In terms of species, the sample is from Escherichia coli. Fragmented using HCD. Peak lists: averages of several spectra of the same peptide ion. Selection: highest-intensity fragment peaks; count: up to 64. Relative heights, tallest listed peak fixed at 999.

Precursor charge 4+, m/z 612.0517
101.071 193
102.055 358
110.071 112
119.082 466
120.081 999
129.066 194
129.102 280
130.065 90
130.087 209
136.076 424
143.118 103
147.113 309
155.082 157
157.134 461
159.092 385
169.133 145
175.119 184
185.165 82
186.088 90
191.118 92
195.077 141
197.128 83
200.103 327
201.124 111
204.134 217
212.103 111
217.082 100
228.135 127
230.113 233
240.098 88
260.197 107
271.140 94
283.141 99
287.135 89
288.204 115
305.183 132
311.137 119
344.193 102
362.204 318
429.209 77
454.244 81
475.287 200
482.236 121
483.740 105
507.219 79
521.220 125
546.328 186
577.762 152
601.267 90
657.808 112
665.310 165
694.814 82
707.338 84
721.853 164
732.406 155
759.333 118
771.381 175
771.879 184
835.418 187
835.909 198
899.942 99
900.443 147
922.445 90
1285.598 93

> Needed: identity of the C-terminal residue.
Lysine [K].

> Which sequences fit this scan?
TQGAAAFEGAVIAYEPVWAIGTGK plus a potassium ion in place of a proton (+37.956 Da), site not determined (99%)

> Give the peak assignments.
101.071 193 Q immonium
102.055 358 E immonium
110.071 112 ?
119.082 466 ?
120.081 999 F immonium
129.066 194 internal GA
129.102 280 y1-H2O
130.065 90 ?
130.087 209 y1-NH3
136.076 424 Y immonium
143.118 103 ?
147.113 309 y1
155.082 157 ?
157.134 461 ?
159.092 385 W immonium
169.133 145 internal PV-CO
175.119 184 ?
185.165 82 ?
186.088 90 internal QG
191.118 92 ?
195.077 141 ?
197.128 83 internal PV
200.103 327 internal GAA
201.124 111 ?
204.134 217 y2
212.103 111 b2-H2O
217.082 100 ?
228.135 127 internal GAV
230.113 233 b2
240.098 88 ?
260.197 107 ?
271.140 94 internal GAAA
283.141 99 ?
287.135 89 b3
288.204 115 ?
305.183 132 y3
311.137 119 ?
344.193 102 y4-H2O
362.204 318 y4
429.209 77 b5
454.244 81 internal PVWA
475.287 200 y5
482.236 121 b6-H2O
483.740 105 ?
507.219 79 ?
521.220 125 ?
546.328 186 y6
577.762 152 ?
601.267 90 ?
657.808 112 ?
665.310 165 y12^2
694.814 82 ?
707.338 84 ?
721.853 164 y13^2
732.406 155 y7
759.333 118 b8-NH3
771.381 175 ?
771.879 184 ?
835.418 187 y16^2
835.909 198 y16^2 iso1
899.942 99 y17^2
900.443 147 y17^2 iso1
922.445 90 ?
1285.598 93 ?